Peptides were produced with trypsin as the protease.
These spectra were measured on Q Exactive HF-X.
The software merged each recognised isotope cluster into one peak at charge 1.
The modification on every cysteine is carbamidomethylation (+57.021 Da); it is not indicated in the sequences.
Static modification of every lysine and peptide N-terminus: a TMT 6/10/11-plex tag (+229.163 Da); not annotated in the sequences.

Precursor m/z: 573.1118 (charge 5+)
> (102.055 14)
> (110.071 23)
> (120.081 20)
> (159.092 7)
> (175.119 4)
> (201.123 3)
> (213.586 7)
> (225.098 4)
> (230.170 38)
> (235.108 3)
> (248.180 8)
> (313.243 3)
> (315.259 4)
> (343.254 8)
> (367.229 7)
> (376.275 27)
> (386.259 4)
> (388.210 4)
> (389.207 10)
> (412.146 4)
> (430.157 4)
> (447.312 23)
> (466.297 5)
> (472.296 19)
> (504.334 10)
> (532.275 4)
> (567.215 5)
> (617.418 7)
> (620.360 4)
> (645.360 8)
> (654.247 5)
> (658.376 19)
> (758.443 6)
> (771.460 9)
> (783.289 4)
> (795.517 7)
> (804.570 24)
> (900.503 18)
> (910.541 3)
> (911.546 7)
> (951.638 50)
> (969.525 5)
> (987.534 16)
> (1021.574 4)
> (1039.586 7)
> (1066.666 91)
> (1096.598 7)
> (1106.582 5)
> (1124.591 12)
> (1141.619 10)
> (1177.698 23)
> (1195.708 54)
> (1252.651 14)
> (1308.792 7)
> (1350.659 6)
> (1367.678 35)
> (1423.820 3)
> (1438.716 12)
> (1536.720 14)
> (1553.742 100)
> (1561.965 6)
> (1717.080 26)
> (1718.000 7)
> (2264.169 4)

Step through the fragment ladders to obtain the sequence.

The neutral mass calculated from the precursor m/z 573.1118 and charge 5+ is 2860.523 Da.

y ladder (C-terminus first), start = water + proton (19.018):
y1 376.275: +357.257 = K(+229.16)
y2 447.312: +71.037 = A
y3 804.570: +357.258 = K(+229.16)
y4 951.638: +147.068 = F
y5 1066.666: +115.028 = D
y6 1195.708: +129.042 = E
y7 1308.792: +113.084 = L/I
y8 1423.820: +115.028 = D
MH+ minus the last y ion: 1437.71 = a gap of unknown composition

b-ion series, N-terminus onward, starting at 1.007 (a proton):
b1 343.254: +342.247 = L/I with the terminal +229.16
b2 472.296: +129.042 = E
b3 658.376: +186.080 = W
b4 771.460: +113.084 = L/I
b5 900.503: +129.043 = E
b6 987.534: +87.031 = S
b7 1124.591: +137.057 = H
b8 1252.651: +128.060 = Q
b9 1367.678: +115.027 = D
b10 1438.716: +71.038 = A
b11 1553.742: +115.026 = D

The peptide IEWLESHQDADIEDFKAK is the match, with a theoretical mass of 2860.522 Da. Note that the steps do not separate L from I.

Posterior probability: 99%
Fragment annotation: 102.055 [imm(E)], 110.071 [imm(H)], 120.081 [imm(F)], 159.092 [imm(W)], 225.098 [internal SH], 230.170 [intact tag], 315.259 [a1], 343.254 [b1], 376.275 [y1], 430.157 [internal QDAD], 447.312 [y2], 472.296 [b2], 620.360 [internal DFK], 658.376 [b3], 771.460 [b4], 804.570 [y3], 900.503 [b5], 951.638 [y4], 969.525 [b6-H2O], 987.534 [b6], 1066.666 [y5], 1096.598 [a7], 1106.582 [b7-H2O], 1124.591 [b7], 1177.698 [y6-H2O], 1195.708 [y6], 1252.651 [b8], 1308.792 [y7], 1350.659 [b9-NH3], 1367.678 [b9], 1423.820 [y8], 1438.716 [b10], 1536.720 [b11-NH3], 1553.742 [b11]